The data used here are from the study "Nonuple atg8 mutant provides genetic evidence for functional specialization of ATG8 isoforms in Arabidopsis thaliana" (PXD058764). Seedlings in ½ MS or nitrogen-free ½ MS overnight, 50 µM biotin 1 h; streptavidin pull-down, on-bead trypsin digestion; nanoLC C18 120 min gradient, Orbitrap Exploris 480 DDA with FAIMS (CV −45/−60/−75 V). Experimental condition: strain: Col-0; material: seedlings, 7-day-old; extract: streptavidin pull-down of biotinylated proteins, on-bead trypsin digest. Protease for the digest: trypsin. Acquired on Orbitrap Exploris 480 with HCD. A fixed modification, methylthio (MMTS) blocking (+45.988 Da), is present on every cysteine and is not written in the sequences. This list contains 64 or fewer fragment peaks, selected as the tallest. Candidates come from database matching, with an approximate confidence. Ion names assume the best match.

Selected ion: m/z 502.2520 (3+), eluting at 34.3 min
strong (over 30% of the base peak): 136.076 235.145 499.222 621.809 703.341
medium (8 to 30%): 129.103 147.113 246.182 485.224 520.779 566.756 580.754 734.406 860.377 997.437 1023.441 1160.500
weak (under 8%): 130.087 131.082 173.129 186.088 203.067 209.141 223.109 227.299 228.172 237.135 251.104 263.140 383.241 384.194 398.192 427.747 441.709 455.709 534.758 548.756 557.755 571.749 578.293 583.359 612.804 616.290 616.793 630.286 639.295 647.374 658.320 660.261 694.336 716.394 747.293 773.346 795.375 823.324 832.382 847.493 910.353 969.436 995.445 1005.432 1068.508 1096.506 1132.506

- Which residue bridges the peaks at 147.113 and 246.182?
  Gap 99.069: valine (V), residue mass 99.068.

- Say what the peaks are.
  y1-H2O at 129.10; y1-NH3 at 130.09; Y immonium at 136.08; y1 at 147.11; int SD at 203.07; int HV-CO at 209.14; int YS-CO at 223.11; y2-H2O at 228.17; a2 at 235.15; int HV at 237.14; y2 at 246.18; int YS at 251.10; b2 at 263.14; y3 at 383.24; y7++ at 427.75; y9++ at 520.78; y10++ at 578.29; y5 at 583.36; y11-H2O++ at 612.80; y11++ at 621.81; b11++ at 630.29; y12-H2O++ at 694.34; y12++ at 703.34

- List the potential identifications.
  VYSDADRDSLHVK - confident

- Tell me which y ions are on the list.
  y1, y2, y3, y5, y7, y9, y10, y11 and y12.

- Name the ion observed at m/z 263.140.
  The ion b2 gives the peak at m/z 263.140; it corresponds to the first 2 residues (VY), charge 1+.